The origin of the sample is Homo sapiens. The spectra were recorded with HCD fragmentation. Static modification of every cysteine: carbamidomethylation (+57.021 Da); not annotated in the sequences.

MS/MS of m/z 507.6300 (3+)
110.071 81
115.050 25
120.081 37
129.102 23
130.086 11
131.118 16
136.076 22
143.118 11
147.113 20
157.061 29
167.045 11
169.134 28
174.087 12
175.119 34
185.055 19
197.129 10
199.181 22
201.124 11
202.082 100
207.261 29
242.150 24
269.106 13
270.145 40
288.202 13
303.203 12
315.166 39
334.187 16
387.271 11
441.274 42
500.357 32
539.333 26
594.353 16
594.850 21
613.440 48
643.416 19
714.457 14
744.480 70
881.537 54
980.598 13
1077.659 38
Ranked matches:
* SNLQPVHMILVLR via the M+1 peak: fairly confident, 85%
* anything else: doubtful, 15%
Modified residues: none
Molecular formula: C68H118N20O17S
Explained intensity: 66%
Bonds covered: 10 of 12
From protein: Coatomer subunit alpha (COPA, P53621)
Protein positions: 1094-1106
Taxon: Homo sapiens
Order taken from the database: S1-N2, P5-V6
Ion assignments:
- 202.082: b2
- 110.071: Imm-H
- 744.480: y6
- 881.537: y7
- 613.440: y5
- 441.274: y7++
- 315.166: b3
- 1077.659: y9
- 175.119: y1
- 500.357: y4
- 169.134: int. PV-CO
- 539.333: y9++
- 242.150: int. LQ
- 594.850: y10-NH3++
- 185.055: b2-NH3
- 334.187: int. PVH
- 288.202: y2
- 269.106: int. HM
- 174.087: a2
- 387.271: y3
- 197.129: int. PV